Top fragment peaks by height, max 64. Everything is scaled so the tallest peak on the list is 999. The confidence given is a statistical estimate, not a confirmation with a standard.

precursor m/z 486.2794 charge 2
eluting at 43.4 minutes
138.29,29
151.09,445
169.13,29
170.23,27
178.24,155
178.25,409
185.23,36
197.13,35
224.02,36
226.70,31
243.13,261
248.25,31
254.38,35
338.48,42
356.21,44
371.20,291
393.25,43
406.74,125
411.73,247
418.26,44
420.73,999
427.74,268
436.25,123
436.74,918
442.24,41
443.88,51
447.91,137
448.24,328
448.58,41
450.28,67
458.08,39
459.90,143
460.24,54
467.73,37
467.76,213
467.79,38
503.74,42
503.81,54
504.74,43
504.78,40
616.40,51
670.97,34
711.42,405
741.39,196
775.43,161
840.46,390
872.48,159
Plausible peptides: {"VPTRGSLEL": "85%"}
Modified residues: none
Chemical formula: C42H74N12O14
Calculated mass: 970.5447 Da
Precursor mass error: -0.5 ppm
Intensity explained: 52%
Order taken from the database: T3-L7
Fragment assignments: y7 (775.43) | y8 (872.48) | y8^2 (436.74) | b2 (197.13) | b7 (711.42) | b7^2 (356.21) | b8 (840.46) | b8^2 (420.73) | y2-H2O (243.13) | y8-H2O^2 (427.74) | b8-H2O^2 (411.73) | a2 (169.13)

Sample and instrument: The sample comes from Homo sapiens. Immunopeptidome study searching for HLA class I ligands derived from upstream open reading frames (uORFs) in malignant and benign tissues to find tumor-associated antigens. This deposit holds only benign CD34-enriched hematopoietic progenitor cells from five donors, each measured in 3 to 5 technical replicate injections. Recorded for this sample: material: CD34-enriched hematopoietic progenitor cells from mobilized blood; clinical group: benign (no hematological malignancy); extract: HLA class I peptides (W6/32 immunoaffinity); method: nano-LC-MS/MS, Orbitrap Fusion Lumos, CID, positive. A protease was not used on the sample before the peptides were measured. Dissociation method: CID.